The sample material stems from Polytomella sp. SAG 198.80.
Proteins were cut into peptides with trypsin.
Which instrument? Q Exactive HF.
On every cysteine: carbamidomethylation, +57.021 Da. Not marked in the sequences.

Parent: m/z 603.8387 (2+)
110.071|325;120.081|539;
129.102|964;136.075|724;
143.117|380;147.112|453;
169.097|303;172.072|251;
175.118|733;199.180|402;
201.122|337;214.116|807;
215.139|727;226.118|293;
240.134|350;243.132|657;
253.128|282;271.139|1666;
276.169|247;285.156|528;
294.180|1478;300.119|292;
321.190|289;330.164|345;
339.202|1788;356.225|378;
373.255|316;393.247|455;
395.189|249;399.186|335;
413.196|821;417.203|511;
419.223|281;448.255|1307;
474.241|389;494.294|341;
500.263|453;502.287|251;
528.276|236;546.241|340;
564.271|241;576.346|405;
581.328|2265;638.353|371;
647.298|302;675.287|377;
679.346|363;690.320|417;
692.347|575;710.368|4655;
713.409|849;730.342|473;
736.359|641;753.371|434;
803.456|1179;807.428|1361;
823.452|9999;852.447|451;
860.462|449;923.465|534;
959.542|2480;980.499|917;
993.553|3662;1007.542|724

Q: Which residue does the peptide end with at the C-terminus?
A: Lysine, K.

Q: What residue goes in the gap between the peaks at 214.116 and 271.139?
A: The peaks are 57.023 apart, matching glycine (G) with residue mass 57.021.

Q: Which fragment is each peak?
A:
120.08	immonium F
129.10	y1-H2O
147.11	y1
172.07	internal-NG
201.12	internal-TV
214.12	b2
215.14	internal-IE-CO
243.13	internal-IE
253.13	b3-H2O
271.14	b3
276.17	y2-H2O
285.16	internal-NGI
294.18	y2
330.16	internal-IES
393.25	y3
494.29	y4
581.33	y5
710.37	y6
823.45	y7
993.55	y9

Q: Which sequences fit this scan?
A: {"VNGIIESTVFK": "secure"}

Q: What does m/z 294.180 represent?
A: m/z 294.180: y2, the last 2 residues (FK), charge 1+.

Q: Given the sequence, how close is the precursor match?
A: Expected m/z 603.8401; deviation -2.3 ppm.

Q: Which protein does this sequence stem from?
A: phosphoglycerate dehydrogenase (A6XGS4, Polytomella parva), residues 178 to 188.

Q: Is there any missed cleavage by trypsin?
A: No.